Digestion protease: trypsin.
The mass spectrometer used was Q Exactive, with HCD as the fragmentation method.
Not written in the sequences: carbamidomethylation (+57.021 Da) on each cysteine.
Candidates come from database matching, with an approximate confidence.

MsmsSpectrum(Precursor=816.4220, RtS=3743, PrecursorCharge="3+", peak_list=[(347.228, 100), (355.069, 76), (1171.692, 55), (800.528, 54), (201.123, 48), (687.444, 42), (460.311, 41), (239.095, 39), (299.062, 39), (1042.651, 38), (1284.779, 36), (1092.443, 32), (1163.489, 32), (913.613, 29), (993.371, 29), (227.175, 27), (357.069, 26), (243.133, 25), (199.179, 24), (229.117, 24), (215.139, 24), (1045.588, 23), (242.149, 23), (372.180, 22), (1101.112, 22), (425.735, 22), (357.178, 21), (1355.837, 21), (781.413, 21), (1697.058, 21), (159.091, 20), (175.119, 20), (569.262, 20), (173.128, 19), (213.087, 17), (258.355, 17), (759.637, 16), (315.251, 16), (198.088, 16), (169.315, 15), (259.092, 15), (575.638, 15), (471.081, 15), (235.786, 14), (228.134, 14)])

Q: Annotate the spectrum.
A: 199.179 int LL-CO, 201.123 a2, 215.139 int IE-CO, 227.175 int LL, 228.134 int QV, 229.117 b2, 242.149 int LQ, 243.133 int IE, 259.092 int EE, 347.228 y3, 357.178 b3, 460.311 y4, 687.444 y6, 800.528 y7, 913.613 y8, 993.371 b9, 1042.651 y9, 1092.443 b10, 1163.489 b11, 1171.692 y10, 1284.779 y11, 1355.837 y12

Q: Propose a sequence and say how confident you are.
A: DLQSADM[Oxidation]SEVAIEELLQVLSLK
Certainty: secure

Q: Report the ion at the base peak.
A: m/z 347.228, ion y3, the last 3 residues (SLK), charge 1+.

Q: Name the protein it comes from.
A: histidine--tRNA ligase (LOC104214965, A0A1U7VDI2, Nicotiana sylvestris), residues 152 to 173; the same sequence is also encoded elsewhere (other genes: 2).

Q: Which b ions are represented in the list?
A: b2, b3, b9, b10 and b11.

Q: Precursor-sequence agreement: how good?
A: The calculated m/z is 816.4244, so the error is -2.9 ppm.